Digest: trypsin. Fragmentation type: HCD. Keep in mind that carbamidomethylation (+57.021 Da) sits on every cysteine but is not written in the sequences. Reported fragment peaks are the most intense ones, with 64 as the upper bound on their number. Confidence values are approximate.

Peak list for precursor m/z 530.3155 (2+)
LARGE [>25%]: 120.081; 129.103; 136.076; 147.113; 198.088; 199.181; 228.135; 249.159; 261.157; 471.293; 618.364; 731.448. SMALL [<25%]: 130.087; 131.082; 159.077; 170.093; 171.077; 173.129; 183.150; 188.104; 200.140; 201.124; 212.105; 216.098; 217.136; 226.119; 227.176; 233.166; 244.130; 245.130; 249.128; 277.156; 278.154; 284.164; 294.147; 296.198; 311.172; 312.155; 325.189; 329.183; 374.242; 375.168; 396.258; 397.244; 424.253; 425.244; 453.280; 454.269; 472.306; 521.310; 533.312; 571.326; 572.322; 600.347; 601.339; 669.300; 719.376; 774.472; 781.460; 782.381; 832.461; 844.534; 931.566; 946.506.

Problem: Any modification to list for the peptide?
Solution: No, nothing to report.

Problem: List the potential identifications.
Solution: QSIIFPLNK
Reliability: 99%

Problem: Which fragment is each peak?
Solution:
120.081 → imm(F)
129.103 → y1-H2O
130.087 → y1-NH3
147.113 → y1
173.129 → internal-SI-CO
188.104 → a2
198.088 → b2-H2O
199.181 → internal-II-CO
200.140 → internal-LN-CO
201.124 → internal-SI
216.098 → b2
217.136 → internal-FP-CO
227.176 → internal-II
228.135 → internal-LN
244.130 → y2-NH3
245.130 → internal-FP
261.157 → y2
311.172 → b3-H2O
312.155 → b3-NH3
325.189 → internal-PLN
329.183 → b3
374.242 → y3
424.253 → b4-H2O
425.244 → b4-NH3
453.280 → y4-H2O
454.269 → y4-NH3
471.293 → y4
521.310 → parent-H2O 2+
571.326 → b5-H2O
601.339 → y5-NH3
618.364 → y5
731.448 → y6
781.460 → b7-H2O
844.534 → y7
931.566 → y8

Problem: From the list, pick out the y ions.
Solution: y1, y2, y3, y4, y5, y6, y7 and y8.